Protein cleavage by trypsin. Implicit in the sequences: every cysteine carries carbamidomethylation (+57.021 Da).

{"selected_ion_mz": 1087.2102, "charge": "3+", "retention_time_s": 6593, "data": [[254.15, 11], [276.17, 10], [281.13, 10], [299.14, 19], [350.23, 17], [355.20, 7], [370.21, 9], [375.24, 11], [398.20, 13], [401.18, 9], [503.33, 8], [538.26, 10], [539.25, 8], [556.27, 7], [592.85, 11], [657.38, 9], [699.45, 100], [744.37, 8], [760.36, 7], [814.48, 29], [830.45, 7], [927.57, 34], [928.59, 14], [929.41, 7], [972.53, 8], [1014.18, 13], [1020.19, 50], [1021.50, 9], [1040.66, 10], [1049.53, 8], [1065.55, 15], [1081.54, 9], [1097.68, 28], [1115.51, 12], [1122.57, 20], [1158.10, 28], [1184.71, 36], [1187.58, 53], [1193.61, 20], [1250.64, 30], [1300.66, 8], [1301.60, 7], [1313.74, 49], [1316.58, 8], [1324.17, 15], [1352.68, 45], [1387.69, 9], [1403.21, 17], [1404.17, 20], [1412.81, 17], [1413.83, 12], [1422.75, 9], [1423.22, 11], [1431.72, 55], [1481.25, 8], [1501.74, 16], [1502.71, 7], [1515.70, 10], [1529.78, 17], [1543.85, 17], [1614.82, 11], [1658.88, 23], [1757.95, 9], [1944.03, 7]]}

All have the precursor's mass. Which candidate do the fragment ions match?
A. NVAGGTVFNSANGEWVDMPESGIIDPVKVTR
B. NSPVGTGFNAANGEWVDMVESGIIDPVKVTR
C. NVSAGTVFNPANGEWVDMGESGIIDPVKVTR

Answer: B
b and y ions matched to peaks: 13 for A, 35 for B and 13 for C.

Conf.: 99%
Peak labels:
* 699.45 = y6+
* 1431.72 = y27++
* 1020.19 = y29+++
* 1313.74 = y12+
* 1352.68 = y25++
* 1184.71 = y11+
* 927.57 = y8+
* 1250.64 = y23++
* 814.48 = y7+
* 1097.68 = y10+
* 1158.10 = y21++
* 1658.88 = y15+
* 1122.57 = y20++
* 1193.61 = y22++
* 299.14 = b3+
* 350.23 = y6++
* 1412.81 = y13+
* 1543.85 = y14+
* 1403.21 = y26++
* 1529.78 = y29++
* 1065.55 = y19++
* 1324.17 = y24++
* 398.20 = b4+
* 254.15 = int. PVG
* 592.85 = y11++
* 375.24 = y3+
* 1040.66 = y9+
* 281.13 = b3-H2O+
* 276.17 = y2+
* 538.26 = b6-H2O+
* 657.38 = y12++
* 370.21 = a4+
* 1081.54 = p-NH3+++
* 1757.95 = y16+
* 401.18 = int. WVD
* 503.33 = y4+
* 1316.58 = b14+
* 539.25 = b6-NH3+
* 1481.25 = y28++
* 972.53 = y17++
* 1944.03 = y17+
* 760.36 = b8+
* 556.27 = b6+
* 355.20 = int. PVGT